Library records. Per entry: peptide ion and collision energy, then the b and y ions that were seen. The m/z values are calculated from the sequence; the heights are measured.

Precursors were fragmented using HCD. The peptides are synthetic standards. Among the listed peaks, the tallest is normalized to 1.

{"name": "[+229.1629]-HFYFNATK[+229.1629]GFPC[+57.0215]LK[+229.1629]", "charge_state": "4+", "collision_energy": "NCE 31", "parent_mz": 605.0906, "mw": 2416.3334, "data": {"257.652": [0.06, "b2^2+"],"339.184": [0.21, "b3^2+"],"367.229": [0.13, "b1"],"373.725": [0.62, "y4^2+"],"376.276": [0.38, "y1"],"412.718": [0.12, "b4^2+"],"469.740": [0.40, "b5^2+"],"489.360": [0.30, "y2"],"489.943": [0.05, "b8^3+"],"505.258": [0.22, "b6^2+"],"508.950": [0.20, "b9^3+"],"514.298": [0.26, "b2"],"555.782": [0.03, "b7^2+"],"649.390": [0.28, "y3"],"654.399": [0.11, "y7^2+"],"677.361": [0.34, "b3"],"704.923": [0.25, "y8^2+"],"734.411": [0.09, "b8^2+"],"740.442": [0.20, "y9^2+"],"746.443": [1.00, "y4"],"762.922": [0.26, "b9^2+"],"797.463": [0.26, "y10^2+"],"824.429": [0.13, "b4"],"836.456": [0.45, "b10^2+"],"870.997": [0.14, "y11^2+"],"938.472": [0.10, "b5"],"950.533": [0.08, "y6"],"952.529": [0.03, "y12^2+"]}}

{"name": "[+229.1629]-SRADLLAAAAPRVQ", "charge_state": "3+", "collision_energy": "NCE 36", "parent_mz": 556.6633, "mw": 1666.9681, "data": {"147.076": [0.05, "y1"],"237.155": [0.02, "b2^2+"],"246.145": [0.03, "y2"],"250.153": [0.02, "y4^2+"],"285.672": [0.01, "y5^2+"],"330.187": [1.00, "b4^2+"],"386.729": [0.14, "b5^2+"],"443.271": [0.18, "b6^2+"],"478.790": [0.21, "b7^2+"],"499.299": [0.17, "y4"],"514.309": [0.33, "b8^2+"],"549.827": [0.25, "b9^2+"],"570.336": [0.12, "y5"],"585.346": [0.19, "b10^2+"],"641.373": [0.18, "y6"],"659.367": [0.03, "b4"],"712.410": [0.19, "y7"],"772.451": [0.03, "b5"],"783.447": [0.19, "y8"],"885.536": [0.02, "b6"],"896.531": [0.06, "y9"],"956.573": [0.02, "b7"],"1009.615": [0.15, "y10"],"1027.610": [0.01, "b8"],"1169.684": [0.01, "b10"]}}

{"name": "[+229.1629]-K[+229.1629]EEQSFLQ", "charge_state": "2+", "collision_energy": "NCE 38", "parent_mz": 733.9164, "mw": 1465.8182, "data": {"147.076": [0.27, "y1"],"260.160": [0.13, "y2"],"487.290": [0.38, "b4^2+"],"530.806": [1.00, "b5^2+"],"587.428": [0.06, "b1"],"604.340": [0.65, "b6^2+"],"660.882": [0.20, "b7^2+"],"716.471": [0.03, "b2"],"845.513": [0.06, "b3"],"973.572": [0.06, "b4"],"1060.604": [0.09, "b5"],"1207.672": [0.06, "b6"],"1320.756": [0.01, "b7"]}}

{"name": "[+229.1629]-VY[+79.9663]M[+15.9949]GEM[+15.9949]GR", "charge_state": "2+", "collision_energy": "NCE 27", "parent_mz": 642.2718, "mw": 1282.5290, "data": {"175.119": [0.55, "y1"],"232.140": [0.58, "y2"],"329.239": [0.51, "b1"],"379.176": [1.00, "y3"],"508.218": [0.14, "y4"],"572.268": [0.32, "b2"],"719.304": [0.13, "b3"],"776.325": [0.15, "b4"],"905.368": [0.65, "b5"],"1052.403": [0.31, "b6"],"1109.425": [0.17, "b7"]}}

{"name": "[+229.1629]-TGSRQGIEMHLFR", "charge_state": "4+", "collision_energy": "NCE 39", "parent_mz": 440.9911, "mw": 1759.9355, "data": {"175.119": [1.00, "y1"],"286.669": [0.25, "y4^2+"],"316.190": [0.15, "b4^2+"],"322.187": [0.41, "y2"],"331.218": [0.07, "b1"],"352.189": [0.02, "y5^2+"],"380.219": [0.10, "b5^2+"],"388.239": [0.08, "b2"],"408.730": [0.48, "b6^2+"],"435.271": [0.81, "y3"],"465.272": [0.27, "b7^2+"],"475.271": [0.09, "b3"],"529.793": [0.85, "b8^2+"],"572.330": [0.33, "y4"],"595.313": [0.13, "b9^2+"],"631.372": [0.06, "b4"],"703.371": [0.09, "y5"],"816.453": [0.03, "b6"],"832.413": [0.07, "y6"],"929.537": [0.03, "b7"],"1058.579": [0.09, "b8"]}}

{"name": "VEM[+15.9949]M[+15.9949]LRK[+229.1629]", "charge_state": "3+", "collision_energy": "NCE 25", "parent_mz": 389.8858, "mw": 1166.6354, "data": {"229.118": [0.13, "b2"],"266.692": [0.03, "y2^2+"],"323.234": [0.03, "y3^2+"],"376.276": [0.05, "y1"],"396.752": [0.09, "y4^2+"],"470.270": [0.56, "y5^2+"],"534.791": [1.00, "y6^2+"]}}

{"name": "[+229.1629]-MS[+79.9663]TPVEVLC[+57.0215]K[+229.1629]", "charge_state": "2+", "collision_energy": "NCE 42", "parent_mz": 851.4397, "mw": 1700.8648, "data": {"361.211": [0.97, "b1"],"376.276": [0.78, "y1"],"528.209": [0.06, "b2"],"536.306": [1.00, "y2"],"537.315": [0.13, "y7^2+"],"649.390": [0.67, "y3"],"748.459": [0.40, "y4"],"825.378": [0.04, "b5"],"877.501": [0.27, "y5"],"954.421": [0.04, "b6"],"976.570": [0.06, "y6"],"1073.623": [0.35, "y7"],"1174.670": [0.04, "y8"]}}

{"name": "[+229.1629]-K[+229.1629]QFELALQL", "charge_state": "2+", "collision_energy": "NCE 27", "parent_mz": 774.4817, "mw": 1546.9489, "data": {"260.160": [0.11, "y2"],"373.245": [0.04, "y3"],"444.282": [0.01, "y4"],"496.302": [0.08, "b4^2+"],"552.845": [0.14, "b5^2+"],"587.428": [0.02, "b1"],"588.363": [0.47, "b6^2+"],"644.905": [0.71, "b7^2+"],"708.934": [1.00, "b8^2+"],"991.598": [0.03, "b4"],"1104.682": [0.03, "b5"],"1175.719": [0.07, "b6"],"1288.803": [0.09, "b7"]}}

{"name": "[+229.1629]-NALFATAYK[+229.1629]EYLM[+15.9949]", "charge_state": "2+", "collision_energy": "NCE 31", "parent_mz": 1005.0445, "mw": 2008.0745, "data": {"166.053": [0.06, "y1"],"279.137": [0.05, "y2"],"344.213": [0.35, "b1"],"415.250": [0.56, "b2"],"442.201": [0.02, "y3"],"528.334": [0.73, "b3"],"675.403": [0.45, "b4"],"719.927": [0.31, "b9^2+"],"746.440": [0.31, "b5"],"784.448": [0.66, "b10^2+"],"847.488": [0.17, "b6"],"865.980": [0.92, "b11^2+"],"918.525": [0.15, "b7"],"922.522": [1.00, "b12^2+"],"928.501": [0.07, "y5"],"1081.588": [0.08, "b8"],"1091.564": [0.06, "y6"],"1162.602": [0.06, "y7"],"1263.649": [0.05, "y8"],"1334.686": [0.06, "y9"],"1438.846": [0.01, "b9"],"1481.755": [0.04, "y10"]}}

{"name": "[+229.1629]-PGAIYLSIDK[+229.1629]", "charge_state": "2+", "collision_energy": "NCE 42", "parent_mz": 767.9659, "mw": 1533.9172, "data": {"376.276": [1.00, "y1"],"384.244": [0.32, "b2"],"455.282": [0.84, "b3"],"491.303": [0.17, "y2"],"568.366": [0.52, "b4"],"604.387": [0.09, "y3"],"691.419": [0.21, "y4"],"731.429": [0.38, "b5"],"804.503": [0.10, "y5"],"844.513": [0.17, "b6"],"931.545": [0.12, "b7"],"967.566": [0.13, "y6"],"1080.650": [0.05, "y7"],"1159.656": [0.09, "b9"]}}

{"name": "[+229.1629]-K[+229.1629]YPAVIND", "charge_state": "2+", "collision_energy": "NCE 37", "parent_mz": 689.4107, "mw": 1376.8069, "data": {"248.088": [0.15, "y2"],"361.172": [0.03, "y3"],"459.794": [0.99, "b4^2+"],"509.328": [1.00, "b5^2+"],"565.871": [0.30, "b6^2+"],"587.428": [0.18, "b1"],"622.892": [0.15, "b7^2+"],"628.330": [0.03, "y6"],"750.491": [0.12, "b2"],"918.581": [0.16, "b4"],"1017.650": [0.15, "b5"],"1130.734": [0.02, "b6"]}}

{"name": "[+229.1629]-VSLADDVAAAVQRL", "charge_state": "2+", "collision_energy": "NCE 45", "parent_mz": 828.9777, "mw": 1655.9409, "data": {"132.102": [0.01, "y1"],"288.203": [0.10, "y2"],"329.239": [0.56, "b1"],"416.271": [0.57, "b2"],"515.330": [0.04, "y4"],"529.355": [0.25, "b3"],"586.367": [0.05, "y5"],"600.392": [0.17, "b4"],"657.404": [0.04, "y6"],"715.419": [0.34, "b5"],"728.441": [0.04, "y7"],"827.510": [0.29, "y8"],"830.446": [1.00, "b6"],"929.514": [0.17, "b7"],"942.537": [0.12, "y9"],"1000.551": [0.14, "b8"],"1057.564": [0.03, "y10"],"1071.588": [0.06, "b9"],"1128.601": [0.05, "y11"],"1142.625": [0.02, "b10"],"1328.717": [0.03, "y13"]}}

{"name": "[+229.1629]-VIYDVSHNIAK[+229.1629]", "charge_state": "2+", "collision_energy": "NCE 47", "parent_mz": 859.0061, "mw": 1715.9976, "data": {"329.239": [1.00, "b1"],"376.276": [0.39, "y1"],"442.323": [0.41, "b2"],"447.313": [0.25, "y2"],"560.397": [0.08, "y3"],"605.386": [0.12, "b3"],"674.440": [0.10, "y4"],"720.413": [0.73, "b4"],"811.499": [0.03, "y5"],"819.481": [0.11, "b5"],"906.513": [0.12, "b6"],"1043.572": [0.02, "b7"],"1157.615": [0.02, "b8"]}}

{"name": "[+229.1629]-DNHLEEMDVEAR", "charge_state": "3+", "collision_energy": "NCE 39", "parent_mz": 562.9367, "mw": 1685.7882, "data": {"175.119": [0.25, "y1"],"246.156": [0.54, "y2"],"298.653": [0.69, "b3^2+"],"345.197": [0.26, "b1"],"355.195": [0.15, "b4^2+"],"375.199": [0.08, "y3"],"419.716": [0.23, "b5^2+"],"459.240": [1.00, "b2"],"474.267": [0.41, "y4"],"484.238": [0.15, "b6^2+"],"589.294": [0.20, "y5"],"596.299": [0.84, "b3"],"607.271": [0.08, "b8^2+"],"709.383": [0.03, "b4"],"720.334": [0.17, "y6"],"721.327": [0.13, "b10^2+"],"838.426": [0.02, "b5"],"849.377": [0.19, "y7"],"978.420": [0.23, "y8"],"1091.504": [0.05, "y9"]}}